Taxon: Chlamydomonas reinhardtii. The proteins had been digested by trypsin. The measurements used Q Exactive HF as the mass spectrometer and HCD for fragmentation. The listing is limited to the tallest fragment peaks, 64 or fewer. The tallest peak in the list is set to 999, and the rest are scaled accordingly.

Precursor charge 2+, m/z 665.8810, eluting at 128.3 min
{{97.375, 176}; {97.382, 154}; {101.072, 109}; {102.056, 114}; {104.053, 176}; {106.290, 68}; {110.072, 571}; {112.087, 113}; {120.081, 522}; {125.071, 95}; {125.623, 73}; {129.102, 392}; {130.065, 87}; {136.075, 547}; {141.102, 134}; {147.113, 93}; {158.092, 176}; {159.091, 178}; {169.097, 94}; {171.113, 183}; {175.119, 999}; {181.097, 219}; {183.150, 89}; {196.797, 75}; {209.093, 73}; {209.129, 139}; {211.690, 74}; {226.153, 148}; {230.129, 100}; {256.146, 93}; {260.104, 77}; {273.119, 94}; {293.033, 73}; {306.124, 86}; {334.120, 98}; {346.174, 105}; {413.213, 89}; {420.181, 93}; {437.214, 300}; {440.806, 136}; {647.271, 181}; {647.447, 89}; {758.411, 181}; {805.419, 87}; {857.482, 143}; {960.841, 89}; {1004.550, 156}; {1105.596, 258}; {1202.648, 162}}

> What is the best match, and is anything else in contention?
KPTFVSAVATGPR
ID confidence: secure, 99%

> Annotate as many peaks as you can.
175.119 -> y1, 120.081 -> imm. F, 1105.596 -> y11, 758.411 -> y8, 158.092 -> y1-NH3, 1202.648 -> y12, 1004.550 -> y10, 226.153 -> b2, 857.482 -> y9, 209.129 -> b2-NH3, 112.087 -> imm. R-NH3, 346.174 -> int PTF, 413.213 -> y4-NH3